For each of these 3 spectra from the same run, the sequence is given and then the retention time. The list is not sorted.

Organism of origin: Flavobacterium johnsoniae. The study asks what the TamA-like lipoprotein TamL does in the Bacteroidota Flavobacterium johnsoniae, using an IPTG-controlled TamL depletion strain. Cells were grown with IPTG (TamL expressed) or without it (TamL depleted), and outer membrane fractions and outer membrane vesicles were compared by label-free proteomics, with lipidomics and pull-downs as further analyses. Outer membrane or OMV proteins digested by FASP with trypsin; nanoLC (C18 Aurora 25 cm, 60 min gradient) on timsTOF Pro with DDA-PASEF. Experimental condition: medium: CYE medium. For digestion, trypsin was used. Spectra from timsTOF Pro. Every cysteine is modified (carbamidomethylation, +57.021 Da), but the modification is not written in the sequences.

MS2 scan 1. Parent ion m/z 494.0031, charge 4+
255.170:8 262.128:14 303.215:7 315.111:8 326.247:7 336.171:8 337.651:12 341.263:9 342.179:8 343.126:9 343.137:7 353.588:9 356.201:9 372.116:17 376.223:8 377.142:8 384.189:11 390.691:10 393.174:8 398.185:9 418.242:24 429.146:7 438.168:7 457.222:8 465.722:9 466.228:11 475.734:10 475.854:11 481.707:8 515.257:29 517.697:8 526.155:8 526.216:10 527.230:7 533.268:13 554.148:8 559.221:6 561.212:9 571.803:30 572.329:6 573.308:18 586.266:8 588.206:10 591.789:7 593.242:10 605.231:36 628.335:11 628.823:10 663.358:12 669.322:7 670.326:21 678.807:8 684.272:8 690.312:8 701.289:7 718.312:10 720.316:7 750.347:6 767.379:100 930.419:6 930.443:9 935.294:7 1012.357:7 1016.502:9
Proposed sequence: FNDNNIILVYPHDDRK (0.99)
Matched peaks:
y6 767.38
b5 605.23
y9++ 571.80
y8++ 515.26
y3 418.24
y5 670.33
y4 533.27
y10++ 628.34
y6++ 384.19
b6 718.31
b5-NH3 588.21
y7++ 465.72
y7 930.44
int. LVY 376.22
b3 377.14
int. NNI 342.18
y2 303.22
b6-NH3 701.29
y6-NH3 750.35
tR = 55.0 min

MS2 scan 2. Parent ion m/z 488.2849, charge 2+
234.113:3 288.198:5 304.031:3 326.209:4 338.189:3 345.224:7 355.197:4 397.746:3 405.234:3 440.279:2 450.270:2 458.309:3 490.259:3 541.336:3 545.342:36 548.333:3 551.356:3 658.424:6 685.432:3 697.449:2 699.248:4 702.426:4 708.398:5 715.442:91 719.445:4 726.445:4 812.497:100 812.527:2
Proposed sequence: YPGLSLGLR (0.99)
Matched peaks:
y8 812.50
y7 715.44
y5 545.34
y3 345.22
y6 658.42
y2 288.20
int. PGLS 355.20
y4 458.31
y8-H2O++ 397.75
y7-H2O 697.45
tR = 74.9 min

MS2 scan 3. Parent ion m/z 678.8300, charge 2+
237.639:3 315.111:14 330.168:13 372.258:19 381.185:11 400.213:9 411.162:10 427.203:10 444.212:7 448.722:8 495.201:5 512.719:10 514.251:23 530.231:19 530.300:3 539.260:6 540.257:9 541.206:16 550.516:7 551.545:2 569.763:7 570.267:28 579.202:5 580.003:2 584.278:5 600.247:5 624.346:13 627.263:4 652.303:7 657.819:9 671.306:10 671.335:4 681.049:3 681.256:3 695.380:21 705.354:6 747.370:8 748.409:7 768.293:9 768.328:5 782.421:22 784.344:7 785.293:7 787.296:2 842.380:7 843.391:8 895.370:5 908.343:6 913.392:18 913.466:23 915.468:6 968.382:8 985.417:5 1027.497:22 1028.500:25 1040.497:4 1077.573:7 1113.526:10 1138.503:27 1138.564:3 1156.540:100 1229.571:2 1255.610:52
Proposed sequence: TVENMSAHDKPK (0.99)
Matched peaks:
y10 1156.54
y11 1255.61
y10-NH3++ 570.27
y9 13C 1028.50
y9++ 514.25
y8 913.47
y9 1027.50
y7 782.42
y6 695.38
y3 372.26
b3 330.17
y5 624.35
int. HDK 381.19
int. SAHD 411.16
y8-NH3++ 448.72
b9-NH3 968.38
b4 444.21
y10-H2O++ 569.76
b9 985.42
tR = 28.5 min